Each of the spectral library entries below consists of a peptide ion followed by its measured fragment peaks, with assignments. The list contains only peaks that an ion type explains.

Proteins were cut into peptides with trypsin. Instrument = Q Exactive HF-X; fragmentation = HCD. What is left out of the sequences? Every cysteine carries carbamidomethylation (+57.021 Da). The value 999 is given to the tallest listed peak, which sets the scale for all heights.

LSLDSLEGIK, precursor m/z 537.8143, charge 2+
129.10	192	y1-H2O
130.09	145	y1-NH3
147.11	232	y1
173.13	966	a2
183.12	120	b2-H2O
201.13	872	b2
229.12	163	int. LD
296.20	115	b3-H2O
300.16	64	int. LEG
316.15	96	int. SLD
317.22	321	y3
387.19	65	int. SLEG
446.27	168	y4
559.35	103	y5
646.39	503	y6
761.41	868	y7
874.50	999	y8
943.52	97	y9-H2O
961.53	958	y9
Assignment confidence: firm

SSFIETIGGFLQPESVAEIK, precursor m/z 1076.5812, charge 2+
120.08	237	imm F
129.10	75	y1-H2O
147.11	116	y1
228.14	100	int. IGG
233.17	66	int. FI-CO
243.14	76	int. IE
260.20	129	y2
261.16	46	int. FI
304.13	353	b3-H2O
322.14	331	b3
326.18	100	int. IET-H2O
344.19	48	int. IET
371.23	45	y3-H2O
389.24	60	y3
390.21	70	int. FIE
407.23	110	a4
417.22	56	b4-H2O
435.23	218	b4
460.28	210	y4
491.26	46	int. FIET
536.28	56	a5
546.27	54	b5-H2O
564.27	118	b5
613.29	107	int. PESVAE
646.39	141	y6
647.31	375	b6-H2O
665.32	150	b6
760.40	253	b7-H2O
778.40	58	b7
817.42	52	b8-H2O
872.48	999	y8
874.45	62	b9-H2O
892.46	57	b9
982.52	54	y9-H2O
983.52	160	y9-NH3
1000.54	179	y9
1021.51	65	b10-H2O
1039.52	50	b10
1113.63	323	y10
1260.70	132	y11
1317.72	318	y12
1374.74	994	y13
1487.83	180	y14
1588.88	157	y15
Assignment confidence: firm